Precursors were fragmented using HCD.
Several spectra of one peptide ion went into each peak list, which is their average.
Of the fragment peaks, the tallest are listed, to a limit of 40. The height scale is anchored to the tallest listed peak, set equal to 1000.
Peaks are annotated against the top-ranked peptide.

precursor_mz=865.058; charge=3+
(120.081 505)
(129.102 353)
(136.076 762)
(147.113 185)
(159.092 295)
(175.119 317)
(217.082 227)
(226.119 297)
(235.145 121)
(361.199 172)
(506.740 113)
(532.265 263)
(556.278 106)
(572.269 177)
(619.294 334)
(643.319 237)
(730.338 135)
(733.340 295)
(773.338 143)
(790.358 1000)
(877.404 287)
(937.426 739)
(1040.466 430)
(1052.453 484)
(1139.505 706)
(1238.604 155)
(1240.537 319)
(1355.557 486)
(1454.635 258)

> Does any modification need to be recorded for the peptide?
No reportable modification.

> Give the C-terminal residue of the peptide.
Arginine (R)

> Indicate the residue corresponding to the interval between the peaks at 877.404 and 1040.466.
The gap amounts to 163.062; the matching residue is tyrosine (Y) at residue mass 163.063.

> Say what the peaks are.
ion	m/z
y1 +R	175.119
y2 +W	361.199
y4 +GN	532.265
y5 +S	619.294
y6 +N	733.340
y7 +G	790.358
y8 +F	937.426
y9 +D	1052.453
y11 +TS	1240.537
y12 +D	1355.557
b6	572.269
b8 +AS	730.338
b9 +F	877.404
b10 +Y	1040.466
b12 +VV	1238.604
y7-17	773.338
int DT	217.082
imm F	120.081
imm Y	136.076
imm W	159.092

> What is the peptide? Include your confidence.
ADKEGAASFYVVDTSDFGNSGNWR (prob. 99%)

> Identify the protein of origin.
Protein YdgH (ydgH, P76177), residues 60 to 83.

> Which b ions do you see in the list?
b6, b8, b9, b10 and b12.

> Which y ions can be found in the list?
y1, y2, y4, y5, y6, y7, y8, y9, y11 and y12.